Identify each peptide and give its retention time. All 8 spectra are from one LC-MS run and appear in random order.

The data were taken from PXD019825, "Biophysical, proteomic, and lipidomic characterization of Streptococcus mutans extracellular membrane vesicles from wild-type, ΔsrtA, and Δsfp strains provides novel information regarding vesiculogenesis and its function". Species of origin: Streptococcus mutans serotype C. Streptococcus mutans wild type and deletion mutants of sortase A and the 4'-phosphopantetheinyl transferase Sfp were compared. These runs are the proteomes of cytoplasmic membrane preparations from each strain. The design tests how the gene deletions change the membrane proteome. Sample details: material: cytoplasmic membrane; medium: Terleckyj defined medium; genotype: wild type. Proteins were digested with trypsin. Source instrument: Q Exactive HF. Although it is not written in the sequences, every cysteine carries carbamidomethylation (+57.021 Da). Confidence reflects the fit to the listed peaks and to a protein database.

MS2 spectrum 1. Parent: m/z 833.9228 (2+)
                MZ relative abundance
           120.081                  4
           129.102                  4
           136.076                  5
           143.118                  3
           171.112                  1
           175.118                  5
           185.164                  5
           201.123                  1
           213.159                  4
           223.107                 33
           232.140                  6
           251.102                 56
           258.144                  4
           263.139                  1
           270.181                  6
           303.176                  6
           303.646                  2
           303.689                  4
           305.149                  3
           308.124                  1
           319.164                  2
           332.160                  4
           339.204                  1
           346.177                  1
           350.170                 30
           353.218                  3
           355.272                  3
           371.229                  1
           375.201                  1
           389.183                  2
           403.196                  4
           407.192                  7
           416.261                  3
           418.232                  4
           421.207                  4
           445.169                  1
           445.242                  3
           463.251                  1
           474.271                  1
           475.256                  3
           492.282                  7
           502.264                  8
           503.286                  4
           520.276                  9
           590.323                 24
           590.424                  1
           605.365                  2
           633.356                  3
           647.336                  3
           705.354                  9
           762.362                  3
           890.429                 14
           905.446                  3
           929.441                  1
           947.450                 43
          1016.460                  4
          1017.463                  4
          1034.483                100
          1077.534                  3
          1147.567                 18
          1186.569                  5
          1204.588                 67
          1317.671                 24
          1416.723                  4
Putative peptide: SYVLGISGGQDSSLAGR (0.99)
Fragment ions:
m/z 136.076: immonium Y
m/z 143.118: int LG-CO
m/z 171.112: int LG
m/z 175.118: y1
m/z 185.164: int VL-CO
m/z 201.123: int IS
m/z 213.159: int VL
m/z 223.107: a2
m/z 232.140: y2
m/z 251.102: b2
m/z 258.144: int GIS
m/z 263.139: int YV
m/z 270.181: int VLG
m/z 303.176: y3
m/z 332.160: b3-H2O
m/z 350.170: b3
m/z 371.229: int LGIS
m/z 416.261: y4
m/z 445.242: b4-H2O
m/z 463.251: b4
m/z 492.282: a5
m/z 502.264: b5-H2O
m/z 520.276: b5
m/z 590.323: y6
m/z 605.365: a6
m/z 633.356: b6
m/z 705.354: y7
m/z 890.429: y9
m/z 929.441: y10-H2O
m/z 947.450: y10
m/z 1017.463: y11-NH3
m/z 1034.483: y11
m/z 1147.567: y12
m/z 1186.569: y13-H2O
m/z 1204.588: y13
m/z 1317.671: y14
RT: 64.0 min

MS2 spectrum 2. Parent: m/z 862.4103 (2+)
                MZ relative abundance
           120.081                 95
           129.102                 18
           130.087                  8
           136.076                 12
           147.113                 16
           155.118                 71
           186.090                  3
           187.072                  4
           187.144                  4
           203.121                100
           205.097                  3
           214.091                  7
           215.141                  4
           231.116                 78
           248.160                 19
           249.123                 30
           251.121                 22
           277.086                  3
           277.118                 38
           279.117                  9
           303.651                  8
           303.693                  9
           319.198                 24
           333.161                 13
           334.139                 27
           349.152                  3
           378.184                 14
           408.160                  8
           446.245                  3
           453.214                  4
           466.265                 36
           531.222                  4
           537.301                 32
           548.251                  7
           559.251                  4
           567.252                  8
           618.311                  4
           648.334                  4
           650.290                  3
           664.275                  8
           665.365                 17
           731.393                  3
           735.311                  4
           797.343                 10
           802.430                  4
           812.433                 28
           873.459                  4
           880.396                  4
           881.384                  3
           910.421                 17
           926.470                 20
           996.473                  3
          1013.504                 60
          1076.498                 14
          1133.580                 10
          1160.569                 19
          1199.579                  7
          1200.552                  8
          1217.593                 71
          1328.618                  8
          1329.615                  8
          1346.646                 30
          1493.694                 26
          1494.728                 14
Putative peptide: VMFEGFSNFQAFATK (0.99)
Fragment ions:
m/z 120.081: immonium F
m/z 129.102: y1-H2O
m/z 130.087: y1-NH3
m/z 147.113: y1
m/z 187.072: int EG
m/z 203.121: a2
m/z 205.097: int GF
m/z 231.116: b2
m/z 248.160: y2
m/z 249.123: int FE-CO
m/z 251.121: int MF-CO
m/z 277.118: int FE
m/z 279.117: int MF
m/z 319.198: y3
m/z 334.139: int FEG
m/z 349.152: int FSN
m/z 378.184: b3
m/z 408.160: int MFE
m/z 466.265: y4
m/z 537.301: y5
m/z 648.334: y6-NH3
m/z 665.365: y6
m/z 812.433: y7
m/z 926.470: y8
m/z 996.473: y9-NH3
m/z 1013.504: y9
m/z 1160.569: y10
m/z 1199.579: y11-H2O
m/z 1200.552: y11-NH3
m/z 1217.593: y11
m/z 1328.618: y12-H2O
m/z 1329.615: y12-NH3
m/z 1346.646: y12
m/z 1493.694: y13
RT: 104.0 min

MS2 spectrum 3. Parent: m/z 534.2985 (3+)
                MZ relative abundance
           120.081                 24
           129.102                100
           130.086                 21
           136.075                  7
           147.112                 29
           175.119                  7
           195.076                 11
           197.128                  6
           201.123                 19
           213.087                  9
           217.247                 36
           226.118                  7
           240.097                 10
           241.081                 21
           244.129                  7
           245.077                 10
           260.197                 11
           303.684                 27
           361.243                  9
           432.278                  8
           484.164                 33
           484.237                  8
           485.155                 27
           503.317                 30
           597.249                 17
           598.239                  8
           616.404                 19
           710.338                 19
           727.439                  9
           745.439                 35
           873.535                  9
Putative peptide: QEEDILKEIAATLK (0.99)
Fragment ions:
m/z 129.102: y1-H2O
m/z 130.086: y1-NH3
m/z 147.112: y1
m/z 226.118: int AAT-H2O
m/z 240.097: b2-H2O
m/z 241.081: b2-NH3
m/z 244.129: int AAT
m/z 245.077: int ED
m/z 260.197: y2
m/z 361.243: y3
m/z 432.278: y4
m/z 484.164: b4-H2O
m/z 484.237: b8-H2O²⁺
m/z 485.155: b4-NH3
m/z 503.317: y5
m/z 597.249: b5-H2O
m/z 598.239: b5-NH3
m/z 616.404: y6
m/z 710.338: b6-H2O
m/z 727.439: y7-H2O
m/z 745.439: y7
m/z 873.535: y8
RT: 101.2 min

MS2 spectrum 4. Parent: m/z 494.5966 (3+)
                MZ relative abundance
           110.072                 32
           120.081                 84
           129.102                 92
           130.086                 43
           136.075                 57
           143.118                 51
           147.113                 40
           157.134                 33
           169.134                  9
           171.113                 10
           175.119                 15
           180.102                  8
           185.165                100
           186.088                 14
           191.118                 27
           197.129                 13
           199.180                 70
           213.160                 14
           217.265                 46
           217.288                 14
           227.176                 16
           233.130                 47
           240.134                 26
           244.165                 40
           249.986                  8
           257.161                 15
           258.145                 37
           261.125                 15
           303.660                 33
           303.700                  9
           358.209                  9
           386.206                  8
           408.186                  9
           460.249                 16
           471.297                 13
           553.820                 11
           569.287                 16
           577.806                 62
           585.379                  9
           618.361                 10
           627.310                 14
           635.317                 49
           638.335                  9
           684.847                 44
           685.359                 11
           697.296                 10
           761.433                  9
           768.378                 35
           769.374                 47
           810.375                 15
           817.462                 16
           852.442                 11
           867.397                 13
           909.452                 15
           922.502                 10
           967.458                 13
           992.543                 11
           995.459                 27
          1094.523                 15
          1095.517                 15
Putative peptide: IVDFRDYIGQQK (0.99)
Fragment ions:
m/z 120.081: immonium F
m/z 129.102: y1-H2O
m/z 130.086: y1-NH3
m/z 136.075: immonium Y
m/z 147.113: y1
m/z 185.165: a2
m/z 213.160: b2
m/z 257.161: y2-H2O
m/z 258.145: y2-NH3
m/z 386.206: y3-NH3
m/z 460.249: y4
m/z 569.287: y9-NH3²⁺
m/z 577.806: y9²⁺
m/z 635.317: y10²⁺
m/z 684.847: y11²⁺
m/z 909.452: b7
RT: 63.9 min

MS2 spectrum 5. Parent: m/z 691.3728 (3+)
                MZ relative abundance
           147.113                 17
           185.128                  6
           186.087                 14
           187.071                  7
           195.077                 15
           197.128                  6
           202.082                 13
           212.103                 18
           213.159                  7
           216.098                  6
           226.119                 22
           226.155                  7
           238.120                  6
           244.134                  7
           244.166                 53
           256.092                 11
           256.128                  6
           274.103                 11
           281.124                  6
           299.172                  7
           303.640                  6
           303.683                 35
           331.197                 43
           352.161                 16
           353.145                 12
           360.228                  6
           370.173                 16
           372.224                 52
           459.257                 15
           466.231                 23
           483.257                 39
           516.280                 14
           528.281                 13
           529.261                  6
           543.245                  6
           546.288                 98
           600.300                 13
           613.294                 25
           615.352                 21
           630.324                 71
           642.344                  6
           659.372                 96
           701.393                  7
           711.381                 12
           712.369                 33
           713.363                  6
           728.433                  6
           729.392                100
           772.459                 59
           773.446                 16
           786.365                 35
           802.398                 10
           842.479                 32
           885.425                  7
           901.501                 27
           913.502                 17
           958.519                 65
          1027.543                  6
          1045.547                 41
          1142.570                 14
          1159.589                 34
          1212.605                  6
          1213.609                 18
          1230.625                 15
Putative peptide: NPSALFVIANSGELLSQSPK (0.99)
Fragment ions:
m/z 147.113: y1
m/z 185.128: int AL
m/z 186.087: int AN
m/z 187.071: int GE
m/z 195.077: b2-NH3
m/z 202.082: int NS
m/z 212.103: b2
m/z 213.159: int VI
m/z 216.098: int SQ
m/z 226.155: y2-H2O
m/z 238.120: int PSA-H2O
m/z 244.166: y2
m/z 256.092: int SGE-H2O
m/z 256.128: int PSA
m/z 274.103: int SGE
m/z 281.124: b3-H2O
m/z 299.172: int IAN
m/z 331.197: y3
m/z 352.161: b4-H2O
m/z 353.145: b4-NH3
m/z 360.228: int LFV
m/z 370.173: b4
m/z 459.257: y4
m/z 466.231: b5-NH3
m/z 483.257: b5
m/z 516.280: int PSALF
m/z 528.281: y5-H2O
m/z 529.261: y5-NH3
m/z 546.288: y5
m/z 613.294: b6-NH3
m/z 615.352: int PSALFV
m/z 630.324: b6
m/z 642.344: y6-NH3
m/z 659.372: y6
m/z 701.393: a7
m/z 711.381: b7-H2O
m/z 712.369: b7-NH3
m/z 729.392: b7
m/z 772.459: y7
m/z 842.479: b8
m/z 901.501: y8
m/z 913.502: b9
m/z 958.519: y9
m/z 1027.543: b10
m/z 1045.547: y10
m/z 1142.570: y11-NH3
m/z 1159.589: y11
m/z 1212.605: y12-H2O
m/z 1213.609: y12-NH3
m/z 1230.625: y12
RT: 105.2 min

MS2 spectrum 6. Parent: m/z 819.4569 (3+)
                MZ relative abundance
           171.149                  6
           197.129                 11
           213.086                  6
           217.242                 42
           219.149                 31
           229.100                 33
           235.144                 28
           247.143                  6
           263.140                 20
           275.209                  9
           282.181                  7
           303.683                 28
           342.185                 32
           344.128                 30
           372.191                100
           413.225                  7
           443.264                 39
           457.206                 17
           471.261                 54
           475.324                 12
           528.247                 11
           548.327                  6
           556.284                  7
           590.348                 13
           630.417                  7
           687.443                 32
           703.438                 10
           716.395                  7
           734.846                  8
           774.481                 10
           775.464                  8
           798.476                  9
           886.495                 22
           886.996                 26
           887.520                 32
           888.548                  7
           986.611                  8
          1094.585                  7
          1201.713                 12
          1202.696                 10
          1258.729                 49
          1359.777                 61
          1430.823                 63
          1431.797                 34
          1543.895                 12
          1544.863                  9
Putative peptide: [Gln->pyro-Glu]-QIFVVDPMLATGGSAVLAIDSLKK (0.99)
Fragment ions:
m/z 197.129: a2
m/z 213.086: int DP
m/z 219.149: int FV-CO
m/z 229.100: int PM
m/z 247.143: int FV
m/z 275.209: y2
m/z 342.185: int PML
m/z 344.128: int DPM
m/z 372.191: b3
m/z 443.264: a4
m/z 471.261: b4
m/z 475.324: y4
m/z 590.348: y5
m/z 703.438: y6
m/z 774.481: y7
m/z 886.495: y18²⁺
m/z 886.996: y18²⁺ M+1
m/z 986.611: y9
m/z 1201.713: y12
m/z 1258.729: y13
m/z 1359.777: y14
m/z 1430.823: y15
m/z 1543.895: y16
RT: 142.3 min

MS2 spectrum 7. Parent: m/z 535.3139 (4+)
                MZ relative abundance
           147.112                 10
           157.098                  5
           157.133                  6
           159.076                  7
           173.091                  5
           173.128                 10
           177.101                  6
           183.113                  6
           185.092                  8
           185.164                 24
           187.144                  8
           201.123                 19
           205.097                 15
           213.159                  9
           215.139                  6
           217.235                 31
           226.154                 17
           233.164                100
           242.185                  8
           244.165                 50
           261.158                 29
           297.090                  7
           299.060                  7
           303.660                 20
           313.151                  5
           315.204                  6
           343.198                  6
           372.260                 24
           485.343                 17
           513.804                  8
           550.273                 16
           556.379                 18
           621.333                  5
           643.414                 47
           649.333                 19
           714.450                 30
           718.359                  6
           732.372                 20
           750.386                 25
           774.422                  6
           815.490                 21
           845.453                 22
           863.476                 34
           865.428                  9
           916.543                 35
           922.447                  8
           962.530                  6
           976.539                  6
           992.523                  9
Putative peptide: FLAVNHQVTLVTTASAIKPK (0.99)
Fragment ions:
m/z 147.112: y1
m/z 159.076: int AS
m/z 173.091: int TA
m/z 173.128: int VT-CO
m/z 183.113: int VT-H2O
m/z 185.164: int LV-CO
m/z 201.123: int VT
m/z 213.159: int LV
m/z 215.139: y6³⁺
m/z 226.154: y2-H2O
m/z 233.164: a2
m/z 242.185: int IK
m/z 244.165: y2
m/z 261.158: b2
m/z 343.198: int ASAI
m/z 372.260: y3
m/z 485.343: y4
m/z 556.379: y5
m/z 643.414: y6
m/z 714.450: y7
m/z 815.490: y8
m/z 916.543: y9
m/z 992.523: b9-H2O
RT: 58.5 min

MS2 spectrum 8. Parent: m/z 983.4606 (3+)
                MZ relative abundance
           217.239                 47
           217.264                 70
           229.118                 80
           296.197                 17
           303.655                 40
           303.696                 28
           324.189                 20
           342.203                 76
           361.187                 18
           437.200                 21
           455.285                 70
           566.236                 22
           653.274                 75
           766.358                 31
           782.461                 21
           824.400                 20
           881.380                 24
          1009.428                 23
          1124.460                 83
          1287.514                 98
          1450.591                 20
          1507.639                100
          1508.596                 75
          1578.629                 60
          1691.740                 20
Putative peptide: EVILIDVVDTCLAGYYDQDLSEMMR (0.99)
Fragment ions:
m/z 229.118: b2
m/z 324.189: b3-H2O
m/z 342.203: b3
m/z 437.200: y3
m/z 455.285: b4
m/z 566.236: y4
m/z 653.274: y5
m/z 766.358: y6
m/z 782.461: b7
m/z 881.380: y7
m/z 1009.428: y8
m/z 1124.460: y9
m/z 1287.514: y10
m/z 1450.591: y11
m/z 1507.639: y12
m/z 1578.629: y13
m/z 1691.740: y14
RT: 155.8 min